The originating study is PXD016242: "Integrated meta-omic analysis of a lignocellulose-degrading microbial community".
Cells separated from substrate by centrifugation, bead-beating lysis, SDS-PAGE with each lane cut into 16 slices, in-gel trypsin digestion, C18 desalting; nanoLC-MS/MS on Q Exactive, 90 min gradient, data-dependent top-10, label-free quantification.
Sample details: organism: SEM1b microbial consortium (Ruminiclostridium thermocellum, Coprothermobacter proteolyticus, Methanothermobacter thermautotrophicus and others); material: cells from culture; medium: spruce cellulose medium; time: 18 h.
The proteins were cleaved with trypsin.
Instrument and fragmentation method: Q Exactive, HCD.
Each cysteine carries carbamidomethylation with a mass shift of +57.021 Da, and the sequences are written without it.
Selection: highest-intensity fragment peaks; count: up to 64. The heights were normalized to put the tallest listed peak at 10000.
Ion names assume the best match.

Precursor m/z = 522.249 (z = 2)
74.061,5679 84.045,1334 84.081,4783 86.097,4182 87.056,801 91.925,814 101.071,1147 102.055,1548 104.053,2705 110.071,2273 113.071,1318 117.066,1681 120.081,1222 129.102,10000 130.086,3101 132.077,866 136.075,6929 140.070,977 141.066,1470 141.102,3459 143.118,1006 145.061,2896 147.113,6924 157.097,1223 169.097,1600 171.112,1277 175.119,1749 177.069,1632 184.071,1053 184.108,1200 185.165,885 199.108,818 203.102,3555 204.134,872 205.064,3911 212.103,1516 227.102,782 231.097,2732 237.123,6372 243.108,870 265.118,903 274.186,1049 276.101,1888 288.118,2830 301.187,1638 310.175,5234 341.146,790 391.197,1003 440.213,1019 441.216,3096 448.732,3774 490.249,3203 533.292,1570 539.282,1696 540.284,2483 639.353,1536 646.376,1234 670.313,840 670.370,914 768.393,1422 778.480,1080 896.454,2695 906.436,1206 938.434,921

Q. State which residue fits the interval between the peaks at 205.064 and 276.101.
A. Here the gap is 71.037, a match for alanine (A) with its residue mass of 71.037.

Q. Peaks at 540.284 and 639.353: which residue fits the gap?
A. Difference 99.069, in line with valine (V) (residue mass 99.068).

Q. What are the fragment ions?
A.
147.113 → y1
310.175 → y2
441.216 → y3
540.284 → y4
639.353 → y5
768.393 → y6
896.454 → y8
448.732 → y8 2+
205.064 → b2
276.101 → b3
129.102 → y1-H2O
130.086 → y1-NH3
440.213 → y8-NH3 2+
141.066 → b2-CH4SO
212.103 → b3-CH4SO
341.146 → b4-CH4SO
539.282 → b6-CH4SO
177.069 → a2
490.249 → parent-CH4SO 2+
84.045 → immonium E-H2O
84.081 → immonium K-NH3
102.055 → immonium E
104.053 → immonium M
136.075 → immonium Y

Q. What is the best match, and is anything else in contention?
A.
1. M[Oxidation]GAEVVMYK	99%

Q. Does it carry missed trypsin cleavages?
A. None present.

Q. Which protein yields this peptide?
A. Phosphomannomutase/phosphoglucomutase (PMM /PGM) (COPRO5265_0166, B5Y6Y9, Coprothermobacter proteolyticus), residues 293 to 301.

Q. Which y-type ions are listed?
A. y1, y2, y3, y4, y5, y6 and y8.